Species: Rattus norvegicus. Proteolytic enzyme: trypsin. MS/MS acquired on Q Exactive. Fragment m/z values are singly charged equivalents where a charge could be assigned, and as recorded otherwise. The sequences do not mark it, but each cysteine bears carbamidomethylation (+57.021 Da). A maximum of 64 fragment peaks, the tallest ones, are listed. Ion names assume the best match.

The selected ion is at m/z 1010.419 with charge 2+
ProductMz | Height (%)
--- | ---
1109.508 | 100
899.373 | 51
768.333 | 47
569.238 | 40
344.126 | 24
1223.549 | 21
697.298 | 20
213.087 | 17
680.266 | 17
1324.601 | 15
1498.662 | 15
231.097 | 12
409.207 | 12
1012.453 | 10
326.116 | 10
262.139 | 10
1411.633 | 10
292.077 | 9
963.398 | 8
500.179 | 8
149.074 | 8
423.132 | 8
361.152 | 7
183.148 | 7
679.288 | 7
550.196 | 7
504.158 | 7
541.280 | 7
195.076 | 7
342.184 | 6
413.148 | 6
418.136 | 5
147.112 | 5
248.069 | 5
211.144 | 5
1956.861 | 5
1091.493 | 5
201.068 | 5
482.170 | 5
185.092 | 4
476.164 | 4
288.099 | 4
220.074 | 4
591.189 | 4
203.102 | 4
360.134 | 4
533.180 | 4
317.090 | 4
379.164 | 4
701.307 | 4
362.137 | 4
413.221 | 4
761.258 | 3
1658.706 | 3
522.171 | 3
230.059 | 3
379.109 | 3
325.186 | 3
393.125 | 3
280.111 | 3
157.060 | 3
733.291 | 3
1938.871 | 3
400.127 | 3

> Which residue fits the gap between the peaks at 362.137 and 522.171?
The interval measures 160.034 and matches cysteine (C) with carbamidomethylation, residue mass 160.031.

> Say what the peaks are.
147.112 -> y(1), 183.148 -> int(PI-28), 203.102 -> a(2), 211.144 -> int(PI), 213.087 -> b(2)-18, 220.074 -> int(CS-28), 230.059 -> int(CS-18), 231.097 -> b(2), 248.069 -> int(CS), 262.139 -> y(2), 292.077 -> int(MC), 325.186 -> int(NPI), 342.184 -> int(PIM), 344.126 -> b(3)-18, 360.134 -> int(AQC), 362.137 -> b(3), 379.109 -> int(MCS), 393.125 -> int(TMC), 409.207 -> y(3), 413.221 -> int(PIMA), 423.132 -> int(CFD), 504.158 -> b(4)-18, 522.171 -> b(4), 541.280 -> int(PIMAQ), 569.238 -> y(4), 591.189 -> b(5)-18, 679.288 -> y(5)-18, 680.266 -> y(5)-17, 697.298 -> y(5), 701.307 -> int(PIMAQC), 768.333 -> y(6), 899.373 -> y(7), 1012.453 -> y(8), 1091.493 -> y(9)-18, 1109.508 -> y(9), 1223.549 -> y(10), 1324.601 -> y(11), 1411.633 -> y(12), 1498.662 -> y(13), 1658.706 -> y(14)

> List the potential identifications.
ETMCSSTNPIMAQCFDK
Estimated confidence: 99%

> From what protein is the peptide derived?
Unconventional myosin-Ic (Myo1c, Q63355), residues 553 to 569.

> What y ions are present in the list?
y1, y2, y3, y4, y5, y6, y7, y8, y9, y10, y11, y12, y13 and y14.